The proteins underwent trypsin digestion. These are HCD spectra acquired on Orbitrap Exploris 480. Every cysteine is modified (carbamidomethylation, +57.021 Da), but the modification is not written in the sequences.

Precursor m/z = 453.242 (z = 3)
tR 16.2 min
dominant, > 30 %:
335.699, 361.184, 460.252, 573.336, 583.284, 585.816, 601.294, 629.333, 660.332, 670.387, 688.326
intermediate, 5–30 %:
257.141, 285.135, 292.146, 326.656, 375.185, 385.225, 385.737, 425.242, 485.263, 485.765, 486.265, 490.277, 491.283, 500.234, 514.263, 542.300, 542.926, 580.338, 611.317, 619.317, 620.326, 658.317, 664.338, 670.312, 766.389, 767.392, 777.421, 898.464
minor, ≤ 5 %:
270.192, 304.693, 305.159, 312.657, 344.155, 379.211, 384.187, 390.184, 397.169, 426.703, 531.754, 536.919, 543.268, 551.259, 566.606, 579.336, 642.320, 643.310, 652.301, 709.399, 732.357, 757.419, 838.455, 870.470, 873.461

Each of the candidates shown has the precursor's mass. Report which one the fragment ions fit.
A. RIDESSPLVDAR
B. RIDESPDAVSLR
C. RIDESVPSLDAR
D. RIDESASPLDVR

RIDESSPLVDAR, option A.

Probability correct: 99%
Interpreted peaks:
mz,ion
270.192,b2
292.146,b5-H2O 2+
335.699,y6 2+
344.155,y3-NH3
361.184,y3
379.211,y7 2+
384.187,b7-H2O 2+
385.225,b3
425.242,int. PLVD
460.252,y4
486.265,a4
514.263,b4
573.336,y5
583.284,b5-H2O
601.294,b5
660.332,a6
670.312,b6-H2O
670.387,y6
688.326,b6
757.419,y7
870.470,a8
898.464,b8